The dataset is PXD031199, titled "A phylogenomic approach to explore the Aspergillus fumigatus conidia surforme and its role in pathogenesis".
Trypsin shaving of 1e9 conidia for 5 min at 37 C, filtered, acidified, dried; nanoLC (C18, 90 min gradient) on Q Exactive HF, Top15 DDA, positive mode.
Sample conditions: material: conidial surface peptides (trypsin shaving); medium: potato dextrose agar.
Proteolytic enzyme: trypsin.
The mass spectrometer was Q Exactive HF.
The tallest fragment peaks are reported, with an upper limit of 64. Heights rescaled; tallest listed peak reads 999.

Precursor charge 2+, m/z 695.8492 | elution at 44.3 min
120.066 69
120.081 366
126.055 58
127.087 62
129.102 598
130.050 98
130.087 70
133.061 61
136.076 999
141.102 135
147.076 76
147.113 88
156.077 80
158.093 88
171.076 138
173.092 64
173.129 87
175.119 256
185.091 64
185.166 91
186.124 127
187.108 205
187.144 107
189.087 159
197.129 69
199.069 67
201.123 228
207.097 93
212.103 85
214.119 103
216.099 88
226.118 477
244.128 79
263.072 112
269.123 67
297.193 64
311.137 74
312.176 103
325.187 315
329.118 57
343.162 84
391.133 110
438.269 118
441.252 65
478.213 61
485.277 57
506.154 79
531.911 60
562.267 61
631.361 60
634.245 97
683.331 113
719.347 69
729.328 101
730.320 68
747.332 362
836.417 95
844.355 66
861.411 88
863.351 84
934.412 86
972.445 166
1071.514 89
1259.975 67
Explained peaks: 120.066 is y1 +T, 207.097 is y2 +S, 263.072 is b2 +M[Oxidation]D, 391.133 is b3 +Q, 506.154 is b4 +D, 634.245 is b5 +K, 747.332 is b6 +L, 972.445 is b8 +PQ, 1071.514 is b9 +V, 189.087 is y2-H2O, 683.331 is b6-CH4SO, 729.328 is b6-H2O, 730.320 is b6-NH3, 478.213 is b8-NH3^2+
Suggested sequence: M[Oxidation]DQDKLPQVIST
Confidence: secure
Mods: oxidation on M1
Monoisotopic mass: 1389.6810 Da
Error: +2.1 ppm
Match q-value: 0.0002
Protein match: Tripeptidyl-peptidase sed2 (sed2, Q70J59)
Neutral mass: 1389.684 Da
Cleavage: one end was not made by the enzyme